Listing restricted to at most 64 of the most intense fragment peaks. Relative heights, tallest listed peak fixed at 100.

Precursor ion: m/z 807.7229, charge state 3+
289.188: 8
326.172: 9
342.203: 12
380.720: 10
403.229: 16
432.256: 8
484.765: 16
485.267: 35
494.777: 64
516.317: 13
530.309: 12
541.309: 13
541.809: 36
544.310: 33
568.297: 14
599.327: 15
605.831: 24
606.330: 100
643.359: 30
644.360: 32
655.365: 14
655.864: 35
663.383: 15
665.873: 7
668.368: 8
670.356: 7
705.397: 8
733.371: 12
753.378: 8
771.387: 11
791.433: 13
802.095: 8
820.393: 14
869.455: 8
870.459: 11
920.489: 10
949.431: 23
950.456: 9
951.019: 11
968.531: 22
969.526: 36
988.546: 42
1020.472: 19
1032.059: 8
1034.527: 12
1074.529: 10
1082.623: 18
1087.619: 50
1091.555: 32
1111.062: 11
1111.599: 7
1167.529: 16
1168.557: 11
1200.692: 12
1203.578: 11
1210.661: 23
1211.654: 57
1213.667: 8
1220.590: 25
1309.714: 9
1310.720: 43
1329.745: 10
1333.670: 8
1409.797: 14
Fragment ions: 432.256 -> y(4) | 820.393 -> y(7) +SWD | 949.431 -> y(8) +E | 1020.472 -> y(9) +A | 771.387 -> b(7) | 753.378 -> b(7)-H2O
Sequences that fit:
* QEVEALTPDISAFAESWDSVAR (0.90)
Molecular formula: C106H161N27O38
Calculated monoisotopic mass: 2420.1496 Da
Precursor mass error: -1.1 ppm
Explained intensity: 7%
From protein: ABC transporter, ATP-binding protein (MXAN_3986, Q1D5A7)
Protein positions: 74-95
Species: Myxococcus xanthus
Observed mass: 2420.147 Da

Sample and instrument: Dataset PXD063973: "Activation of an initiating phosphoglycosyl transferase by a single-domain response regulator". Species sampled: Myxococcus xanthus DK 1622. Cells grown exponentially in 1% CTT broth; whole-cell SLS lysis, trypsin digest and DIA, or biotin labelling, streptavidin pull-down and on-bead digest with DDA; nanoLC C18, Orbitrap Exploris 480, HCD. Conditions of this sample: strain: DK1622 background; material: cells. The sample was digested using trypsin. Acquired on Orbitrap Exploris 480 with HCD.